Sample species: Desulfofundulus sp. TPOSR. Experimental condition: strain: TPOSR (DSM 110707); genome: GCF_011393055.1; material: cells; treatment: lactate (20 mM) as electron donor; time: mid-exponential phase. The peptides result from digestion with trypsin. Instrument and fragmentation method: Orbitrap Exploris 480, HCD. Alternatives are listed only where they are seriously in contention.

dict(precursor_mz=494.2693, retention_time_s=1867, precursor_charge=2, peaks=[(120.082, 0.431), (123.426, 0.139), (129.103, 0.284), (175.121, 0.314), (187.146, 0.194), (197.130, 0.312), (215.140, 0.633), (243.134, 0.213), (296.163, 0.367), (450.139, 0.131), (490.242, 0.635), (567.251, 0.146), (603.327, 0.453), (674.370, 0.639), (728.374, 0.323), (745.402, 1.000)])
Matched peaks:
175.12 → y1 +R
490.24 → y3 +WE
603.33 → y4 +L
674.37 → y5 +A
745.40 → y6 +A
243.13 → b2 +EL
728.37 → y6-NH3
296.16 → b3-H2O
215.14 → a2
Peptide: ELAALWER [99%]
Matched intensity: 74%
Residues whose order the peaks leave open: E1-L2, W6-E7